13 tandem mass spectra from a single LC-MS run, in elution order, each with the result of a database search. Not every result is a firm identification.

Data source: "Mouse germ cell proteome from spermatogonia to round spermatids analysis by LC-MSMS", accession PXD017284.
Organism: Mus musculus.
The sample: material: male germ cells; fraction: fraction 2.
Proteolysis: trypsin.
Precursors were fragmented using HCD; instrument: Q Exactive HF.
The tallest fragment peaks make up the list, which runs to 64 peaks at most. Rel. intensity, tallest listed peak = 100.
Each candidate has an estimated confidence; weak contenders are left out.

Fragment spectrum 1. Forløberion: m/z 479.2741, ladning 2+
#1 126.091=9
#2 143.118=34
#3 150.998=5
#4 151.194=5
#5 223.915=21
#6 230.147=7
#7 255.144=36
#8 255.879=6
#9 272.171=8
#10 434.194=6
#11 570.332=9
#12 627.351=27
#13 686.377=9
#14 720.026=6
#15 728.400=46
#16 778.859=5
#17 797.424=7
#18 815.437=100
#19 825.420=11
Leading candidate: TKLTQNPR
Match confidence: 0.80
Measured neutral mass: 956.534 Da
Fragment assignments:
230.15 b_2
255.14 y_2-17
272.17 y_2
686.38 b_6
728.40 y_6

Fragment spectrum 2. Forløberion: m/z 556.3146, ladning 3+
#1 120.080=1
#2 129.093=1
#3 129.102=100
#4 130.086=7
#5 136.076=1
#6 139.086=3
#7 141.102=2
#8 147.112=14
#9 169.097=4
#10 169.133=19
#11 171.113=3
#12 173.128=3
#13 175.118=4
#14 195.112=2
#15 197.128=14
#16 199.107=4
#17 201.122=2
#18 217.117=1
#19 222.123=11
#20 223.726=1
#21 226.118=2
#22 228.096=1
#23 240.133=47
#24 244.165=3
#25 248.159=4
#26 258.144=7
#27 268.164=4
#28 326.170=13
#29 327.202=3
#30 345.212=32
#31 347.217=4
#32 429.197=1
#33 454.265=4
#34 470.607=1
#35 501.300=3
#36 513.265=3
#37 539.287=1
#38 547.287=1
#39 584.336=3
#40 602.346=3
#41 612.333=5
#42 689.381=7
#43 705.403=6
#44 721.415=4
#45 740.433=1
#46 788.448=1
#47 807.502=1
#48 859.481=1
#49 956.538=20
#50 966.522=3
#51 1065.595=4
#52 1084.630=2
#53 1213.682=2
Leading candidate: EKPVEKPAVSTGVPTK
Match confidence: 0.99
Modifications: none; Formula: C74H127N19O24; From protein: Regulation of nuclear pre-mRNA domain-containing protein 2 (Rprd2, Q6NXI6); Location: 408-423; Measured neutral mass: 1665.922 Da; Order not fixed by the main ion series: E1-K2, P3-V4
Fragment assignments:
129.10 y_1-18
130.09 y_1-17
147.11 y_1
169.10 b_3-18^2+
169.13 int PV-28
171.11 int AV
197.13 int PV
199.11 int PT
240.13 b_2-18
248.16 y_2
258.14 b_2
268.16 int PAV
326.17 int PVE
327.20 a_3
345.21 y_3
454.27 b_4
470.61 y_14^3+
501.30 y_5
513.27 int PAVSTG
584.34 y_6-18
602.35 y_6
612.33 b_12^2+
689.38 y_7
705.40 y_14^2+
788.45 y_8
859.48 y_9
956.54 y_10
1065.60 b_10
1084.63 y_11
1213.68 y_12

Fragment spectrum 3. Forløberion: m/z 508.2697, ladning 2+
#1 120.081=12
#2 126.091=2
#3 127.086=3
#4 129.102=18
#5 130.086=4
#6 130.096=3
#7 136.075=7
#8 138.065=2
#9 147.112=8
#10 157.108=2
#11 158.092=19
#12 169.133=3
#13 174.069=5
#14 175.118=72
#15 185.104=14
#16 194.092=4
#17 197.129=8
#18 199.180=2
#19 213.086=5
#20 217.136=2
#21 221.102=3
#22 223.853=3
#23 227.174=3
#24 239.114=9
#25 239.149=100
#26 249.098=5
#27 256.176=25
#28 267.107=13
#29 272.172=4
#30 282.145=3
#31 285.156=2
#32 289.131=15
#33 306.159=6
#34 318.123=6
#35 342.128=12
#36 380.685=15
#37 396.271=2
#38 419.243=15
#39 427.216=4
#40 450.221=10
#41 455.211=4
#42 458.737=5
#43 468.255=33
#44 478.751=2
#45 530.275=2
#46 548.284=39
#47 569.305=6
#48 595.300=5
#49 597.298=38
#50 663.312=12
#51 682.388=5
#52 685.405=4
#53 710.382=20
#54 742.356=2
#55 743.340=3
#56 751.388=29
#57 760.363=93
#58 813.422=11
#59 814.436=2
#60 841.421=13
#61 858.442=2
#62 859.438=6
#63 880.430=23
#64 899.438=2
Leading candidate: VRPDEIMR
Match confidence: 0.99
Modifications: none; Formula: C42H74N14O13S; From protein: Nucleolar transcription factor 1 (Ubtf, A2AWT7); Location: 217-224; Measured neutral mass: 1014.525 Da; Order not fixed by the main ion series: none
Fragment assignments:
157.11 y_1-18
158.09 y_1-17
175.12 y_1
213.09 int PD
239.15 b_2-17
256.18 b_2
289.13 y_2-17
306.16 y_2
342.13 int PDE
380.69 y_6^2+
419.24 y_3
450.22 y_7-17^2+
455.21 int PDEI
458.74 y_7^2+
468.26 b_4
530.28 y_4-18
548.28 y_4
569.31 a_5
597.30 b_5
663.31 y_5
682.39 a_6
710.38 b_6
742.36 y_6-18
743.34 y_6-17
760.36 y_6
813.42 a_7
841.42 b_7
899.44 y_7-17

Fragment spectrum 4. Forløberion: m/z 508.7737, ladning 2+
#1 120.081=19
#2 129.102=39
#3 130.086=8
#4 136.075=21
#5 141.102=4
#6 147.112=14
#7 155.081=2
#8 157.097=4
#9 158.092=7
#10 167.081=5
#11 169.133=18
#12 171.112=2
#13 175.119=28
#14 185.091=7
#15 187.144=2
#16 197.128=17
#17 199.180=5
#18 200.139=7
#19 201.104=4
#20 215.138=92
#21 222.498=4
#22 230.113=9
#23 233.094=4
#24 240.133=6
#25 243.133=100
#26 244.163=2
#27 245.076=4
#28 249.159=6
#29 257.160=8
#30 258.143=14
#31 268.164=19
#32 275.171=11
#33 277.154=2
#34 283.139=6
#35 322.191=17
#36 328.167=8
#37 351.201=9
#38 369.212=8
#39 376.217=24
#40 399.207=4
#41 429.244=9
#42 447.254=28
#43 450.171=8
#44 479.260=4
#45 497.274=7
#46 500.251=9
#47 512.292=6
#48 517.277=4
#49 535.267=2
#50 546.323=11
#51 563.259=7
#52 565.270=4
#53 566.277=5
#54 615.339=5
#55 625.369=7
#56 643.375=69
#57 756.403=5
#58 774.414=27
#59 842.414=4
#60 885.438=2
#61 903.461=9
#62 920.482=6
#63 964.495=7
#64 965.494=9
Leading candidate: IEMPVATQK
Match confidence: 0.99
Modifications: none; Formula: C44H77N11O14S; From protein: Ropporin-1-like protein (Ropn1l, Q9EQ00); Location: 61-69; Measured neutral mass: 1015.533 Da; Order not fixed by the main ion series: none
Fragment assignments:
129.10 y_1-18
130.09 y_1-17
147.11 y_1
169.13 int PV-28
171.11 int VA
197.13 int PV
215.14 a_2
230.11 int TQ
243.13 b_2
257.16 y_2-18
258.14 y_2-17
268.16 int PVA
275.17 y_2
322.19 y_6^2+
328.17 int MPV
369.21 int PVAT
376.22 y_3
399.21 int MPVA
429.24 y_4-18
447.25 y_4
497.27 int PVATQ
546.32 y_5
625.37 y_6-18
643.38 y_6
756.40 y_7-18
774.41 y_7
885.44 y_8-18
903.46 y_8

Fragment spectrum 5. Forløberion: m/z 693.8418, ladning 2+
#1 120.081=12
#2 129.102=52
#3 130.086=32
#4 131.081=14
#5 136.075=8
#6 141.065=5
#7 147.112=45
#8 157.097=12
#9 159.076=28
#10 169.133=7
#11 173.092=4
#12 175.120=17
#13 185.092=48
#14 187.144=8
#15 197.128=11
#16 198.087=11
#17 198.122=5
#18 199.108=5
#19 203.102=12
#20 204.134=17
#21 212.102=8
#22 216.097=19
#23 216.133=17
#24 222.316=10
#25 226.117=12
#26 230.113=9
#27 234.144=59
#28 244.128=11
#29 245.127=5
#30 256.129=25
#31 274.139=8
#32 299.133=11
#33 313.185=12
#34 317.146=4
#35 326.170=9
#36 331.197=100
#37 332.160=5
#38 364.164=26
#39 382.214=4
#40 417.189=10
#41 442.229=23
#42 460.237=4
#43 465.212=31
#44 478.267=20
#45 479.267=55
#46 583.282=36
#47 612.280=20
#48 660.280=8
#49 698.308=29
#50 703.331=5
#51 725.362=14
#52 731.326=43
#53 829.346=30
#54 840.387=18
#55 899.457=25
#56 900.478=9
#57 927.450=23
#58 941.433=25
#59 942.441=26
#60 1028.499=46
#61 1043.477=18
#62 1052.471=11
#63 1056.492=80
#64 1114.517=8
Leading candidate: RMEWGAPVEPSK
Match confidence: 0.99
Modifications: none; Formula: C61H95N17O18S; From protein: Eukaryotic peptide chain release factor GTP-binding subunit ERF3B (Gspt2, Q149F3); Location: 109-120; Measured neutral mass: 1385.669 Da; Order not fixed by the main ion series: R1-E3, W4-A6, P7-V8
Fragment assignments:
129.10 y_1-18
130.09 y_1-17
147.11 y_1
216.13 y_2-18
226.12 int GAP
234.14 y_2
313.19 y_3-18
326.17 int PVE
331.20 y_3
417.19 b_3
442.23 y_4-18
460.24 y_4
612.28 b_11-17^2+
703.33 a_6
731.33 b_6
899.46 a_8
927.45 b_8
1028.50 a_9
1056.49 b_9
Another precursor seems to contribute: TGGTQTDLFTC(cam)GK (2+, m/z 693.32): b_2 159.08, y_2 204.13, b_3 216.10, b_4 317.15, y_3 364.16, y_4 465.21, y_6 725.36, y_7 840.39, y_8 941.43

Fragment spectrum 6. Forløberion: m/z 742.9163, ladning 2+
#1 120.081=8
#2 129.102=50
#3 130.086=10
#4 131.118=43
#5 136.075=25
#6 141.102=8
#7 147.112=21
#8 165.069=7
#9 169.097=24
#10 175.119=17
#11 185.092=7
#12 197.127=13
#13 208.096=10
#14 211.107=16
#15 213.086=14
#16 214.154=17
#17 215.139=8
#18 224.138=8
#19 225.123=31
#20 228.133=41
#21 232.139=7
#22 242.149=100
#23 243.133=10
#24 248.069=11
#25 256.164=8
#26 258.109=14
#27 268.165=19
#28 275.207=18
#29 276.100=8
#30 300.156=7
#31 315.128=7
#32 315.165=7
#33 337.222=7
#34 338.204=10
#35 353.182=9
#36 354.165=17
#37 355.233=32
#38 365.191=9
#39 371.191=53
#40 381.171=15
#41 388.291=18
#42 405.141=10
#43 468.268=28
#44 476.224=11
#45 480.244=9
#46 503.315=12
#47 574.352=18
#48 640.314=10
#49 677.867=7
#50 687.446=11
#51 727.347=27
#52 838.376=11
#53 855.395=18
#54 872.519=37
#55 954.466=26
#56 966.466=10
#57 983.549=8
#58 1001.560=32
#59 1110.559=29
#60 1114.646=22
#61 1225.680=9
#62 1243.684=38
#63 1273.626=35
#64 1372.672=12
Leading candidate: LQELEGQIADLKK
Match confidence: 0.99
Modifications: none; Formula: C65H113N17O22; From protein: Chromosome-associated kinesin KIF4 (Kif4, P33174); Location: 603-615; Measured neutral mass: 1483.818 Da; Order not fixed by the main ion series: L1-Q2, G6-I8
Fragment assignments:
129.10 y_1-18
130.09 y_1-17
147.11 y_1
214.15 a_2
215.14 int EL-28
224.14 b_2-18
225.12 b_2-17
242.15 b_2
243.13 int EL
258.11 int QE
275.21 y_2
300.16 int LEG
315.13 int EGQ
353.18 b_3-18
354.17 b_3-17
371.19 b_3
388.29 y_3
503.32 y_4
574.35 y_5
677.87 y_12-17^2+
872.52 y_8
983.55 y_9-18
1001.56 y_9
1114.65 y_10
1225.68 y_11-18
1243.68 y_11
Another precursor seems to contribute: VQSC(cam)PDPAVYGVVQSGDHVGR (3+, m/z 743.02): y_1 175.12, b_2 228.13, y_2 232.14, b_3 315.17, y_4 468.27, y_6 640.31, y_7 727.35, y_9 954.47, y_11 1110.56, y_12 1273.63

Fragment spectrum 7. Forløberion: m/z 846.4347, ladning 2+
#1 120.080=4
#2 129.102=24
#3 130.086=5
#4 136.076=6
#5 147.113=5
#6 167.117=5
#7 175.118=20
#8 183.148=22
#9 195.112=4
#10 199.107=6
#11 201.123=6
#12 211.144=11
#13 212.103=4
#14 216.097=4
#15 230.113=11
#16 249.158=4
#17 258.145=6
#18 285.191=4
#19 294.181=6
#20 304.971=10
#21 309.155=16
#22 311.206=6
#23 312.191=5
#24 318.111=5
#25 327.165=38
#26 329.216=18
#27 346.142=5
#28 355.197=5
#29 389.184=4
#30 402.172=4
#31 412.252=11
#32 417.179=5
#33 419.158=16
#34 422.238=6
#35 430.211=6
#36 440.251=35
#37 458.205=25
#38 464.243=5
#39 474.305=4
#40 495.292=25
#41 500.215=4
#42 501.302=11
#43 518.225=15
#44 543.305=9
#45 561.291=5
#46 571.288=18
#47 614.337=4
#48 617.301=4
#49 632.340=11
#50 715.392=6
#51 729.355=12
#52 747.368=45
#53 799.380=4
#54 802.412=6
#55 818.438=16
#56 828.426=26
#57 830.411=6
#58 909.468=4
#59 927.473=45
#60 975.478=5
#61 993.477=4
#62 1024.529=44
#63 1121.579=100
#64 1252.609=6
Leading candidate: LPTQMPPPPIETNEK
Match confidence: 0.99
Modifications: none; Formula: C75H122N18O24S; From protein: Ubiquitin carboxyl-terminal hydrolase 8 (Usp8, Q80U87); Location: 347-361; Measured neutral mass: 1690.855 Da; Order not fixed by the main ion series: L1-P2, P9-E14
Fragment assignments:
129.10 y_1-18
130.09 y_1-17
147.11 y_1
167.12 int PP-28
183.15 a_2
195.11 int PP
199.11 int PT
211.14 b_2
212.10 int TQ-18
216.10 int TN
230.11 int TQ
258.15 y_2-18
294.18 b_3-18
309.16 int PTQ-18
312.19 b_3
327.17 int PTQ
412.25 a_4
422.24 b_4-18
440.25 b_4
458.21 int PTQM
464.24 y_8^2+
561.29 y_10^2+
571.29 b_5
830.41 y_7
909.47 y_8-18
927.47 y_8
1024.53 y_9
1121.58 y_10
1252.61 y_11

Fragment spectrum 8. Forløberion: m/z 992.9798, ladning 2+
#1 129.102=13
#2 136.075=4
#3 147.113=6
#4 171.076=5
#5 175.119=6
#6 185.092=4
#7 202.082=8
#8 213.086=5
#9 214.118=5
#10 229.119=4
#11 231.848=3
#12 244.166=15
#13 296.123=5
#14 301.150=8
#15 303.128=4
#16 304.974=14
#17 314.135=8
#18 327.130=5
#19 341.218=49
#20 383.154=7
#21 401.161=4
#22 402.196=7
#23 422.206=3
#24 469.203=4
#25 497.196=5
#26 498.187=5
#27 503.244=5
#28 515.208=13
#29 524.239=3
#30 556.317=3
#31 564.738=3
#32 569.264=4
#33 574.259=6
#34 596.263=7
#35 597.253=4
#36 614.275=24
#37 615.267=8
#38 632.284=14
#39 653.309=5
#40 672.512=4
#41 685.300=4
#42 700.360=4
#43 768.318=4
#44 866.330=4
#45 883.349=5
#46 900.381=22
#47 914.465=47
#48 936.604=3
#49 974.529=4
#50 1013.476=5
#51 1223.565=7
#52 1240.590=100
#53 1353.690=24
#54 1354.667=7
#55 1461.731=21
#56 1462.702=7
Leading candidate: ETTSNVLPNDPFNTNPPK
Match confidence: 0.90
Modifications: none; Formula: C86H133N23O31; Measured neutral mass: 1983.945 Da; Order not fixed by the main ion series: E1-V6, P8-D10, P11-N13, T14-N15
Fragment assignments:
129.10 y_1-18
147.11 y_1
202.08 int SN
213.09 b_2-18
214.12 int NV
244.17 y_2
301.15 int SNV
303.13 int TSN
314.14 b_3-18
327.13 int PND
341.22 y_3
401.16 b_4-18
402.20 int TSNV
515.21 b_5-18
556.32 y_5
574.26 int PFNTN
614.28 b_6-18
615.27 b_6-17
632.28 b_6
914.47 y_8
1223.57 y_11-17
1240.59 y_11
1353.69 y_12

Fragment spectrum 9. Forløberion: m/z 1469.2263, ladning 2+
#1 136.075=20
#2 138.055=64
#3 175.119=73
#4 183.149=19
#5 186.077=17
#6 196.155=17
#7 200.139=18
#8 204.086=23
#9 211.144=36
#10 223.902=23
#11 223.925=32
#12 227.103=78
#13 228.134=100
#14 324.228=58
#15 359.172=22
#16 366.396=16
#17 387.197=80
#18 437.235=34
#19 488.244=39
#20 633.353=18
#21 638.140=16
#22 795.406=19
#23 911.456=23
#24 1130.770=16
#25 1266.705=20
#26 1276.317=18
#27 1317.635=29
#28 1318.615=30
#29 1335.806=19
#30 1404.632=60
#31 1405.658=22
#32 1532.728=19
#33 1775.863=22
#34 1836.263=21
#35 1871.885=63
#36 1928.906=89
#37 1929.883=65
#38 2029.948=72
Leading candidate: VQMPEPLLTGPEIQSPTSTEQSVTPDR
Match confidence: 0.90
Modifications: none; Formula: C125H205N33O46S; From protein: Mediator of DNA damage checkpoint protein 1 (Mdc1, Q5PSV9); Location: 1090-1116; Measured neutral mass: 2936.438 Da; Order not fixed by the main ion series: V1-Q2, P4-L7, P11-I13, P16-V23, P25-D26
Fragment assignments:
175.12 y_1
183.15 int PL-28
200.14 a_2
211.14 int PL
227.10 int PE
228.13 b_2
324.23 int PLL
359.17 b_3
387.20 y_3
437.24 int PEPL
488.24 y_4
795.41 b_7
1317.64 y_12
1404.63 y_13
1532.73 y_14
1871.89 y_17
1928.91 y_18
2029.95 y_19

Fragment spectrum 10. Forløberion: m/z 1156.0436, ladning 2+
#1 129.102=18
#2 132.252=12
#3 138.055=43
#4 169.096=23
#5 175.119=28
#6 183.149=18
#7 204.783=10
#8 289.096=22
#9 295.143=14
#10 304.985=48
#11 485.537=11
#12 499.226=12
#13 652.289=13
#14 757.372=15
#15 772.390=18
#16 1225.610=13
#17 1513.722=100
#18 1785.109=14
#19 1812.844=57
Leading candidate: AGC(cam)PLPAMPMQGGALSPEEELR
Match confidence: 0.60
Measured neutral mass: 2310.073 Da
Fragment assignments:
169.10 int PA
175.12 y_1
289.10 b_3
499.23 b_5
757.37 y_14^2+
772.39 y_6
1513.72 y_14
1812.84 y_17

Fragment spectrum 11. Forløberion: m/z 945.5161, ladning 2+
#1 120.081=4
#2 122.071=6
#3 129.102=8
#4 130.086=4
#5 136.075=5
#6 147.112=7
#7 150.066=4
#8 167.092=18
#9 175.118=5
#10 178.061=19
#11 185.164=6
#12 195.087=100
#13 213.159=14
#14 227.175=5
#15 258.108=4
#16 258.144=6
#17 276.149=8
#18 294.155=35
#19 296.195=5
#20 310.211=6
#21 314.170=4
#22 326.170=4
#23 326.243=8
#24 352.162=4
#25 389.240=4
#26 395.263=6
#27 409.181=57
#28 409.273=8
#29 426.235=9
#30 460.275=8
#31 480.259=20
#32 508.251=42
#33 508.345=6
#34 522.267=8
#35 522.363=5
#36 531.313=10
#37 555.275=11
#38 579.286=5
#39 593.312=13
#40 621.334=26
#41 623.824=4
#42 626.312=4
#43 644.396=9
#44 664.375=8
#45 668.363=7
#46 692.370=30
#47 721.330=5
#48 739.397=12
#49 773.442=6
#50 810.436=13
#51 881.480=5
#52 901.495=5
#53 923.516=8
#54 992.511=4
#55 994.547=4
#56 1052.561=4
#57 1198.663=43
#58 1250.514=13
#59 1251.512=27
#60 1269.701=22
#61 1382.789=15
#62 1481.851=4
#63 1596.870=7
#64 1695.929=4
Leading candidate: GHVDVLAPTVQELAALEK
Match confidence: 0.99
Modifications: none; Formula: C84H140N22O27; From protein: ATP-dependent RNA helicase DDX1 (Ddx1, Q91VR5); Location: 703-720; Measured neutral mass: 1889.018 Da; Order not fixed by the main ion series: G1-H2, P8-V10, L16-E17
Fragment assignments:
129.10 y_1-18
130.09 y_1-17
147.11 y_1
167.09 a_2
185.16 int VL-28
195.09 b_2
213.16 int VL
258.11 int QE
258.14 y_2-18
294.16 b_3
314.17 int VDV
352.16 int HVD
389.24 y_3
409.18 b_4
426.24 int PTVQ
460.28 y_4
480.26 a_5
508.25 b_5
531.31 y_5
555.28 int PTVQE
621.33 b_6
623.82 b_12^2+
644.40 y_6
664.38 a_7
668.36 int PTVQEL
692.37 b_7
773.44 y_7
901.50 y_8
1198.66 y_11
1269.70 y_12
1382.79 y_13
1481.85 y_14
1596.87 y_15

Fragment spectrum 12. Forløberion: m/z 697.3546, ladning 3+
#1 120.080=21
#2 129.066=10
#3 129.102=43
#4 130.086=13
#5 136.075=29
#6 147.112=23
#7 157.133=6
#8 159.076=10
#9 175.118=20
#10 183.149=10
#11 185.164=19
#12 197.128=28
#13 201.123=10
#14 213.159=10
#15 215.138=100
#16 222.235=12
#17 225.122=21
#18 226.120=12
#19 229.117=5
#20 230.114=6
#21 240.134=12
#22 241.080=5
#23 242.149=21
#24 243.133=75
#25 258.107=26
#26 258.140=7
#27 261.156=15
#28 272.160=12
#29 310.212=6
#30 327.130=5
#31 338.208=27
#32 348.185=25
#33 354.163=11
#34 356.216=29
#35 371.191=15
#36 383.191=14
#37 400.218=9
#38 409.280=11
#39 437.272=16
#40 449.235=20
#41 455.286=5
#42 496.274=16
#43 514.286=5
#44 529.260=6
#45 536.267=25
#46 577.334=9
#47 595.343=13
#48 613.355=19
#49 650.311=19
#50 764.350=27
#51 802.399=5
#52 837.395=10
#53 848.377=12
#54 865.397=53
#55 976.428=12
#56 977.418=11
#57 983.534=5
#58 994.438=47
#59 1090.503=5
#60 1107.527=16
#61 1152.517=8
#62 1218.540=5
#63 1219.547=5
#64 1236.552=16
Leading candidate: ELLVSALQELETNNSTSNK
Match confidence: 0.99
Modifications: none; Formula: C87H148N24O35; Measured neutral mass: 2089.042 Da; Order not fixed by the main ion series: E1-L2, S5-A6, L7-Q8
Fragment assignments:
129.10 y_1-18
130.09 y_1-17
147.11 y_1
159.08 int SA
185.16 int LV-28
213.16 int LV
215.14 a_2
225.12 y_4^2+
230.11 int QE-28
242.15 int LQ
243.13 b_2
258.11 int QE
261.16 y_2
272.16 int SAL
338.21 b_3-18
348.19 y_3
356.22 b_3
371.19 int LQE
400.22 int SALQ
437.27 b_4-18
449.24 y_4
455.29 b_4
536.27 y_5
595.34 b_6-18
613.36 b_6
650.31 y_6
764.35 y_7
848.38 y_8-17
865.40 y_8
976.43 y_9-18
977.42 y_9-17
983.53 b_9
994.44 y_9
1090.50 y_10-17
1107.53 y_10
1218.54 y_11-18
1219.55 y_11-17
1236.55 y_11

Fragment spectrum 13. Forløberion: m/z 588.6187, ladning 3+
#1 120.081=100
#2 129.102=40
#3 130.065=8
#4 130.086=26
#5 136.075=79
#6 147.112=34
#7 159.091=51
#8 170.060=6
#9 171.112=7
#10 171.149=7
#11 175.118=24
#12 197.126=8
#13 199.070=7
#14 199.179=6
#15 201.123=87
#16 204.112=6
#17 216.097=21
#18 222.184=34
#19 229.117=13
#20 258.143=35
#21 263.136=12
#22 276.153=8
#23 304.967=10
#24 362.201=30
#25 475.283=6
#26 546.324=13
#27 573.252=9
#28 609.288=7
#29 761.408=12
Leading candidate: DISQEMEGLSQALSQK
Match confidence: 0.90
Modifications: none; Formula: C72H122N20O29S; From protein: Golgb1 protein (Golgb1, B2RWW2); Location: 857-872; Measured neutral mass: 1762.834 Da; Order not fixed by the main ion series: D1-I2, S3-E5, M6-L9, S10-Q11, S14-Q15
Fragment assignments:
129.10 y_1-18
130.09 y_1-17
147.11 y_1
201.12 a_2
229.12 b_2
258.14 y_2-17
362.20 y_3
475.28 y_4
546.32 y_5
573.25 b_5
761.41 y_7